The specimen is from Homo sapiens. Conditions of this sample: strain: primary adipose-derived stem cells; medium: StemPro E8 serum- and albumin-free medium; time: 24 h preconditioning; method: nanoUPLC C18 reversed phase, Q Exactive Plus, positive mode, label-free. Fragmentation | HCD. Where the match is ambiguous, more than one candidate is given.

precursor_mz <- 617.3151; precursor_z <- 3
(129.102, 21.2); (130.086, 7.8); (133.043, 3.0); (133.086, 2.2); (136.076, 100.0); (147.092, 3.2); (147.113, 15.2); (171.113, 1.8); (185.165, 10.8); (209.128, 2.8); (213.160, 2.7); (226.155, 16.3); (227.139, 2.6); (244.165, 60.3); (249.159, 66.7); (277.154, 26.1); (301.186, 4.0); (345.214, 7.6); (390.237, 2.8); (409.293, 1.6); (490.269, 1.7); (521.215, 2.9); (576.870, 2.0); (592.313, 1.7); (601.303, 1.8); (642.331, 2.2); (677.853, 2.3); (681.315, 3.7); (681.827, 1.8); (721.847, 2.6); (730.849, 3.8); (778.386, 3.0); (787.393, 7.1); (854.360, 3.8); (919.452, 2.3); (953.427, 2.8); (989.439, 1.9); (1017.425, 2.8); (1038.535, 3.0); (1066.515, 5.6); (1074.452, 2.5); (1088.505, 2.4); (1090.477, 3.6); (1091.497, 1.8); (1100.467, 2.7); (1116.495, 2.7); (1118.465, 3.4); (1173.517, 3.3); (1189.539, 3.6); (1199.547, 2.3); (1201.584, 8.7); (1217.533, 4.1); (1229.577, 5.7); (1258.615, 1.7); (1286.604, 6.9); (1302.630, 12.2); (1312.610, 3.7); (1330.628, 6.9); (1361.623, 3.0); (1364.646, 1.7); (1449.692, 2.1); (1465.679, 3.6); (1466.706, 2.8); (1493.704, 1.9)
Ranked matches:
- LYLVC[+57.0215]GERGFFYTPK | very high
Mods: carbamidomethylation on C5; Calculated mass: 1848.9233 Da; Explained intensity: 74%; Order taken from the database: L1-Y2, G6-Y12
Fragment assignments:
y1-H2O: 129.102
y1-NH3: 130.086
imm C(cam): 133.043
imm Y: 136.076
y1: 147.113
internal-LV-CO: 185.165
internal-LV: 213.160
y2-H2O: 226.155
y2-NH3: 227.139
y2: 244.165
a2: 249.159
b2: 277.154
y3: 345.214
b3: 390.237
y4-H2O: 490.269
y10 2+: 601.303
y11 2+: 681.315
y12-H2O 2+: 721.847
y12 2+: 730.849
y13-H2O 2+: 778.386
y13 2+: 787.393
y10: 1201.584
y11: 1361.623